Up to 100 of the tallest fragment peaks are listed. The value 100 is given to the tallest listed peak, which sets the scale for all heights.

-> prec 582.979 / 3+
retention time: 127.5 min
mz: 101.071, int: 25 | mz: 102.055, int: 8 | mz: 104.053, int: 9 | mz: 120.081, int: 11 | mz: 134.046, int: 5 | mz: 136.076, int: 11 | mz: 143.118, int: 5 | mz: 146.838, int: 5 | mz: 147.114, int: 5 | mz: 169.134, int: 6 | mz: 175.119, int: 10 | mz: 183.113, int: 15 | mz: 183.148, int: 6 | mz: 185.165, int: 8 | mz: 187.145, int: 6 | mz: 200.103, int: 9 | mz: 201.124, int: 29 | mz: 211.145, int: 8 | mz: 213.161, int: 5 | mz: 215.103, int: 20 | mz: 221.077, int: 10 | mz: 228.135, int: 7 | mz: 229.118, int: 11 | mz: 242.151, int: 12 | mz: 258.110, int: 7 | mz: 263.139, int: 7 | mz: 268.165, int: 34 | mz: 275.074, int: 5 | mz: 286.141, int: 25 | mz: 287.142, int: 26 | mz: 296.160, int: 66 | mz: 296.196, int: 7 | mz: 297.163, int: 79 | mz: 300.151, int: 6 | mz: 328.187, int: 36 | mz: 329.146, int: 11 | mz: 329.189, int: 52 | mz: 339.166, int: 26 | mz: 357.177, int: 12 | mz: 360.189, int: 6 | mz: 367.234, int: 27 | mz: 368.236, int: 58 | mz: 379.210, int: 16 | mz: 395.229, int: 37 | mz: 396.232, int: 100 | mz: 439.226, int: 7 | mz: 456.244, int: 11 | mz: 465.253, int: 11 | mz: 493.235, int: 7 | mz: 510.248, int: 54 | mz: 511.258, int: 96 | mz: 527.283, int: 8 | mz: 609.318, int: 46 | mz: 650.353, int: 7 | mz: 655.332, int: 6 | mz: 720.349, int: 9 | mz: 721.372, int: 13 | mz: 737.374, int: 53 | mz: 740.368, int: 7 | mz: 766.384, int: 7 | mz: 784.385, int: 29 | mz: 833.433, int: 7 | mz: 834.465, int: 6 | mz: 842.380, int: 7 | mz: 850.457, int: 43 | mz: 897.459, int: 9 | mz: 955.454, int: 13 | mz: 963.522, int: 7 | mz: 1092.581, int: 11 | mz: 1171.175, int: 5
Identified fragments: 175.119 y1+ +R, 379.210 y3+ +GF, 510.248 y4+ +M, 609.318 y5+ +V, 737.374 y6+ +Q, 850.457 y7+ +L, 1092.581 y9+ +EI, 229.118 b2+ +EV, 357.177 b3+ +Q, 456.244 b4+ +V, 527.283 b5+ +A, 655.332 b6+ +Q, 784.385 b7+ +E, 897.459 b8+ +I, 720.349 y6-NH3+, 833.433 y7-NH3+, 339.166 b3-H2O+, 102.055 a1+, 201.124 a2+, 329.146 internal-AQE, 101.071 immonium Q, 104.053 immonium M, 120.081 immonium F
Plausible peptides:
* EVQVAQEILQVMGFR (0.99)
Modifications: none
Formula: C77H127N21O23S
Cleavages seen: 12 of 14

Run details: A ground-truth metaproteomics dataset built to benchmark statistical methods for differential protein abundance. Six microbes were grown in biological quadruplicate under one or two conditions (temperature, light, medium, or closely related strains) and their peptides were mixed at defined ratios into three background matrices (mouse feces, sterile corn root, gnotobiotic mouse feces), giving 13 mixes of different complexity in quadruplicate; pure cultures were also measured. Protease: trypsin. Fragment spectra were generated by HCD and measured on Orbitrap Exploris 480.